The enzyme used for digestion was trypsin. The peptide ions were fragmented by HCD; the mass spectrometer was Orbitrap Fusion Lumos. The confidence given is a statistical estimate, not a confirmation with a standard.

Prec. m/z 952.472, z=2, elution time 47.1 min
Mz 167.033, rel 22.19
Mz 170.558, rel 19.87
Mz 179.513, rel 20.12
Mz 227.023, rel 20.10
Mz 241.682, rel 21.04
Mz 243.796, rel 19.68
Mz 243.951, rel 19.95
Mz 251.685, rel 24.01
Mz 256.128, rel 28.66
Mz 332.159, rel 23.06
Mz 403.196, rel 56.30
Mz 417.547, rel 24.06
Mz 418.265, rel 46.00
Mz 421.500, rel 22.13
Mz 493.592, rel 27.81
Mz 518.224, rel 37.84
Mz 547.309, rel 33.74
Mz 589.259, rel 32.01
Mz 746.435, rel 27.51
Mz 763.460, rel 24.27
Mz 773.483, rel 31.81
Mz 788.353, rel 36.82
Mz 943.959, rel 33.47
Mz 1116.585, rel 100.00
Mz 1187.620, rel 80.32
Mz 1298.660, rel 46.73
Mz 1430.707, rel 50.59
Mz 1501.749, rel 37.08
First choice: APSFADQAGGNDLLETGIK
Conf.: secure
PTMs: none; Chemical formula: C82H130N22O30; Monoisotopic mass: 1902.9323 Da; Explained intensity: 66%; Backbone bonds with an ion: 8 of 18; Observed mass: 1902.929 Da; Order not fixed by the main ion series: A1-S3, G9-L14, T16-K19
What each peak is:
Mz 167.033, rel 22.19, id unassigned
Mz 170.558, rel 19.87, id unassigned
Mz 179.513, rel 20.12, id unassigned
Mz 227.023, rel 20.10, id unassigned
Mz 241.682, rel 21.04, id unassigned
Mz 243.796, rel 19.68, id unassigned
Mz 243.951, rel 19.95, id unassigned
Mz 251.685, rel 24.01, id unassigned
Mz 256.128, rel 28.66, id b3
Mz 332.159, rel 23.06, id internal PSF
Mz 403.196, rel 56.30, id b4
Mz 417.547, rel 24.06, id unassigned
Mz 418.265, rel 46.00, id y4
Mz 421.500, rel 22.13, id unassigned
Mz 493.592, rel 27.81, id unassigned
Mz 518.224, rel 37.84, id internal PSFAD
Mz 547.309, rel 33.74, id y5
Mz 589.259, rel 32.01, id b6
Mz 746.435, rel 27.51, id unassigned
Mz 763.460, rel 24.27, id unassigned
Mz 773.483, rel 31.81, id unassigned
Mz 788.353, rel 36.82, id b8
Mz 943.959, rel 33.47, id parent-NH3++
Mz 1116.585, rel 100.00, id y11
Mz 1187.620, rel 80.32, id y12
Mz 1298.660, rel 46.73, id y13-NH3
Mz 1430.707, rel 50.59, id y14
Mz 1501.749, rel 37.08, id y15